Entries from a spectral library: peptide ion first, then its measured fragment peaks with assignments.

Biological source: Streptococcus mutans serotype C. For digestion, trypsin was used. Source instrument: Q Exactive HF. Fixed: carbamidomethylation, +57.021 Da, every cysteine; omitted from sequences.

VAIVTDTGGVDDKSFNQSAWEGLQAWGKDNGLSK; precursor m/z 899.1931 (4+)
(258.123, 51)(AW internal) (272.159, 52) (284.196, 1000)(b3)
(298.138, 59) (303.663, 98) (314.207, 56)(IVT internal)
(318.130, 63)(TDT internal) (355.270, 170)(a4) (367.232, 61)
(371.230, 49) (373.151, 61)(WEG internal) (383.264, 143)(b4)
(385.244, 69)(AIVT internal) (404.248, 95)(y4) (430.191, 53)
(446.242, 80) (466.301, 50)(b5-18) (494.205, 66)
(503.256, 60) (513.226, 44) (518.291, 239)(y5)
(531.236, 95) (538.283, 51)(y10^2) (593.802, 57)(y11-17^2)
(602.316, 87)(y11^2) (631.352, 52) (633.318, 147)(y6)
(634.313, 50) (687.366, 204)(y13^2) (702.380, 62)
(751.878, 73)(y14^2) (761.415, 63)(y7) (803.423, 79)
(818.435, 550)(y8) (844.919, 106)(y15^2) (845.424, 181)(y15^2+i)
(856.417, 54) (862.345, 56) (880.435, 75)(y16^2)
(880.930, 99)(y16^2+i) (894.751, 57) (923.952, 129)(y17^2)
(931.495, 199) (965.460, 85)(y27^3) (976.412, 50)
(987.474, 64)(y9-17) (988.482, 79)(y9-17+i) (993.456, 54)
(999.146, 102)(y28^3) (999.799, 144) (1004.515, 490)(y9)
(1037.476, 57)(y29^3) (1044.583, 111) (1045.518, 73)
(1046.005, 56) (1058.520, 63)(y10-17) (1065.495, 83)
(1071.197, 139) (1071.505, 243) (1071.826, 219)
(1075.549, 503)(y10) (1104.182, 55)(y31^3) (1104.523, 146)(y31^3+i)
(1136.506, 52) (1145.626, 190) (1146.610, 79)
(1149.513, 60) (1153.530, 56)(y21-17^2) (1162.054, 75)(y21^2)
(1185.585, 68)(y11-18) (1186.587, 208)(y11-17) (1188.564, 52)
(1203.611, 244)(y11) (1205.594, 60) (1206.547, 77)
(1226.094, 44)(y22^2) (1226.597, 83)(y22^2+i) (1237.524, 53)
(1262.637, 69) (1276.664, 127) (1277.649, 63)
(1284.113, 66) (1316.700, 85)(y12) (1317.673, 64)
(1336.592, 52) (1341.123, 65)(y24^2) (1342.121, 78)
(1356.667, 63)(y13-17) (1373.718, 372)(y13) (1448.164, 58)
(1484.730, 53)(y14-18) (1498.698, 80) (1502.757, 190)(y14)
(1504.725, 76) (1523.646, 67) (1606.718, 58)
(1622.717, 46) (1623.685, 50) (1688.846, 139)(y15)
(1759.861, 50)(y16)
Confidence: very strong

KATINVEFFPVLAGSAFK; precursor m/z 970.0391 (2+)
(136.076, 174) (147.113, 134)(y1) (159.092, 114)
(183.113, 126)(b2-17) (185.165, 114) (186.123, 387)(NV-28 internal)
(200.140, 146)(b2) (201.123, 138) (214.118, 174)(NV internal)
(216.351, 806) (228.133, 159)(IN internal) (289.161, 185)
(294.182, 195)(y2) (303.696, 209) (369.177, 215)
(446.243, 148) (482.262, 134) (509.268, 452)(y5)
(511.290, 202)(b5-17) (580.308, 197)(y6) (627.375, 131)(b6)
(693.391, 462)(y7) (712.397, 172) (777.392, 135)
(804.396, 126) (889.511, 1000)(y9) (890.500, 412)
(903.488, 125)(b8) (1036.575, 597)(y10) (1050.550, 424)(b9)
(1183.634, 402)(y11) (1246.663, 182)(b11) (1312.691, 750)(y12)
(1411.739, 152)(y13) (1422.774, 154) (1423.762, 207)
(1424.742, 173) (1487.761, 156) (1525.781, 594)(y14)
(1526.759, 182) (1638.858, 193)(y15)
Confidence: very strong